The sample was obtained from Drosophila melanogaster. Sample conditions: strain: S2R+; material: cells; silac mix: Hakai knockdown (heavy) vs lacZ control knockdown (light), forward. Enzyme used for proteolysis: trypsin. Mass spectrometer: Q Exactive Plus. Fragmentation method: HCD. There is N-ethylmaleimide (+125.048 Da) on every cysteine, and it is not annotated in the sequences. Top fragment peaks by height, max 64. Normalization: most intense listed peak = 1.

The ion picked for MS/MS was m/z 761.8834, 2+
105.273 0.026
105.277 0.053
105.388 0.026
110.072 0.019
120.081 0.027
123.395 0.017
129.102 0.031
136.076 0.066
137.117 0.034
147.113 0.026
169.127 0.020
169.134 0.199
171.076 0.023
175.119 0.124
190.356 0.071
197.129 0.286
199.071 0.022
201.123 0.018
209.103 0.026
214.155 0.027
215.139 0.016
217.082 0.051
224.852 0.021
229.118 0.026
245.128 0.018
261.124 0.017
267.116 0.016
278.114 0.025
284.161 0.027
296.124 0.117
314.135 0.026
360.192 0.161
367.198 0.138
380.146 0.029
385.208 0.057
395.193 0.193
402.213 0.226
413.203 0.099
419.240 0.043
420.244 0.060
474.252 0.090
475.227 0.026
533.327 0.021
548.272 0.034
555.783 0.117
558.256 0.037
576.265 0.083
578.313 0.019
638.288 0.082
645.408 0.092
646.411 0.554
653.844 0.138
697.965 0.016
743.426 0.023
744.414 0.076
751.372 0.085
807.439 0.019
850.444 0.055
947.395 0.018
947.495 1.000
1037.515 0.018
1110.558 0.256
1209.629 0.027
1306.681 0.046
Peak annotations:
Y immonium 136.076
int(PV-28) 169.134
y1 175.119
int(PV) 197.129
b2-18 199.071
b2 217.082
int(YP) 261.124
int(SPV) 284.161
b3-18 296.124
b3 314.135
int(PVY) 360.192
a4 385.208
b4-18 395.193
b4 413.203
y8^2 474.252
y4 475.227
a5 548.272
y9^2 555.783
b5-18 558.256
b5 576.265
y5 638.288
y11^2 653.844
y6 751.372
y7 850.444
y8 947.495
y9 1110.558
y10 1209.629
y11 1306.681
Leading candidate: ESPVYPVIYDANR, probability 99%
Elemental formula: C69H103N17O22
Calculated monoisotopic mass: 1521.7464 Da
Precursor error: +3.9 ppm
Share of listed intensity explained: 65%
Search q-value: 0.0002
Species: Drosophila melanogaster
Residues the ladder does not order: E1-S2, D10-N12